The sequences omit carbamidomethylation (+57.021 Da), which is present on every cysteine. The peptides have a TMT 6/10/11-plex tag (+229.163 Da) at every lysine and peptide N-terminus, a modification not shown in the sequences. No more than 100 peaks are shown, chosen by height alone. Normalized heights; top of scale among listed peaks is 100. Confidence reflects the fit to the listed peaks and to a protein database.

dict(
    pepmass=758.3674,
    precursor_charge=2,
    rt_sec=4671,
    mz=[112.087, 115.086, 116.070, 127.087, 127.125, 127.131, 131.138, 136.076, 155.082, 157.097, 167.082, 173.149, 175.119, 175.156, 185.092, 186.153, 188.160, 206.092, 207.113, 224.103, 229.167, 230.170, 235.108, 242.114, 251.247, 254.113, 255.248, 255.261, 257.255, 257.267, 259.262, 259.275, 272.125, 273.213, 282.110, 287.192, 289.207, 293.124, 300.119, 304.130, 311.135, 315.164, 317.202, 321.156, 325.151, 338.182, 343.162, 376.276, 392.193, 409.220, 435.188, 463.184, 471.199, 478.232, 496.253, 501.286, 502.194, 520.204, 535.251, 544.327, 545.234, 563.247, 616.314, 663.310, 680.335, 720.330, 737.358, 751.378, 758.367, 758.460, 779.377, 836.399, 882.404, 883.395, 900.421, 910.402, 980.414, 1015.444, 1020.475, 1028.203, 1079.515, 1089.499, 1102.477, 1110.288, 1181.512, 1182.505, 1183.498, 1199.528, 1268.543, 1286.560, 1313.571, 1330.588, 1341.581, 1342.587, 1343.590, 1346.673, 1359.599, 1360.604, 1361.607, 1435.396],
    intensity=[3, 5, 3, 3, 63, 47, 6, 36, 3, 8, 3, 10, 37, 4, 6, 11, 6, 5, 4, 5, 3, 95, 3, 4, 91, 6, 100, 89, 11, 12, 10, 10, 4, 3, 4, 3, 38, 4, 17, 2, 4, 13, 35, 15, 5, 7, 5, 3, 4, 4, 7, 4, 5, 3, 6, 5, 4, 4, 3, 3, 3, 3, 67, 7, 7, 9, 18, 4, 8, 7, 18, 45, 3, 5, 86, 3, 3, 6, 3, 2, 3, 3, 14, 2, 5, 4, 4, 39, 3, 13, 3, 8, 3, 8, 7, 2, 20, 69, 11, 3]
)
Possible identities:
1) SPSDYGPSSAYR, firm, 99%
Formula: C63[13C]4H99N16[15N]O23; Error: -0.1 ppm; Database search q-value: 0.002; From protein: Metalloendopeptidase (MGAL_10B008861, A0A8B6E1G7)
Peak labels: [(175.119, "y1"), (338.182, "y2"), (409.220, "y3"), (496.253, "y4"), (680.335, "y6"), (737.358, "y7"), (900.421, "y8"), (1015.444, "y9"), (1102.477, "y10"), (1199.528, "y11"), (317.202, "b1"), (501.286, "b3"), (616.314, "b4"), (779.377, "b5"), (836.399, "b6"), (1020.475, "b8"), (321.156, "y2-17"), (392.193, "y3-17"), (663.310, "y6-17"), (720.330, "y7-17"), (882.404, "y8-18"), (883.395, "y8-17"), (1181.512, "y11-18"), (1089.499, "b9-18"), (289.207, "a1"), (751.378, "a5"), (758.367, "p^2+"), (224.103, "GPS-18 internal"), (242.114, "GPS internal"), (254.113, "PSS-18 internal"), (272.125, "PSS internal"), (282.110, "PSD-18 internal"), (300.119, "PSD internal"), (343.162, "PSSA internal"), (463.184, "PSDY internal"), (520.204, "PSDYG internal"), (112.087, "immonium R-17"), (136.076, "immonium Y"), (230.170, "tag ion"), (127.125, "reporter"), (127.131, "reporter"), (131.138, "reporter"), (1182.505, "y11-18 M+1"), (1183.498, "y11-18 M+2")]

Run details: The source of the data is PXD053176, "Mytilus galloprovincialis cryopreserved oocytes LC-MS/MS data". The biological source of the sample is Mytilus galloprovincialis. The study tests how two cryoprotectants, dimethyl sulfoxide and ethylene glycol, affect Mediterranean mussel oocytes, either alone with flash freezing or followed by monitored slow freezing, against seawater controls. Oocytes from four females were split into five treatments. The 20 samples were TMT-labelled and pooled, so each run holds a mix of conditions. Experimental condition: material: oocytes; multiplexed conditions: seawater control, DMSO 1.5 M, ethylene glycol 1.5 M, each cryoprotectant with flash freezing or monitored slow freezing; fraction: 3. Enzyme used for proteolysis: trypsin. The instrument was LTQ Orbitrap Elite.